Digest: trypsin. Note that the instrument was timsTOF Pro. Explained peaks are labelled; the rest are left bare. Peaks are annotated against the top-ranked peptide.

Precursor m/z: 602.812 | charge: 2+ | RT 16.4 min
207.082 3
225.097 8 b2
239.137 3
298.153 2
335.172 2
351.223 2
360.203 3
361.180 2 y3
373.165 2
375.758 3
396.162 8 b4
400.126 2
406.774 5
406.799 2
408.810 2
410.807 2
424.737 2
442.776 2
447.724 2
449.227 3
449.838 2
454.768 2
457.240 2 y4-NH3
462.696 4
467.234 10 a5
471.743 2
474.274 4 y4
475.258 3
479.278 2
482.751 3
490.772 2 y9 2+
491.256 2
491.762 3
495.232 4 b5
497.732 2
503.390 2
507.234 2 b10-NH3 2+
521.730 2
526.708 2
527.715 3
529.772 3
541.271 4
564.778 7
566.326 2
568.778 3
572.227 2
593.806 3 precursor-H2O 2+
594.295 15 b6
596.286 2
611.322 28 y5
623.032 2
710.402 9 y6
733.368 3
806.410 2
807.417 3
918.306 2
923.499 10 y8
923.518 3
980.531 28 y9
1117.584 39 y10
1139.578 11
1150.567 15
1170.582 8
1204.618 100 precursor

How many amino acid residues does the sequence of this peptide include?
11 residues in total.

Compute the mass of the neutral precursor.
1203.609 Da, where the mass equals 2 times (m/z − 1.00728).

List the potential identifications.
SHGNVVHLGER, probability 99%

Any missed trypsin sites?
No.

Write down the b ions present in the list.
b2, b4, b5 and b6.

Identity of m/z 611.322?
m/z 611.322 is labelled y5, which refers to the last 5 residues (HLGER), charge 1+.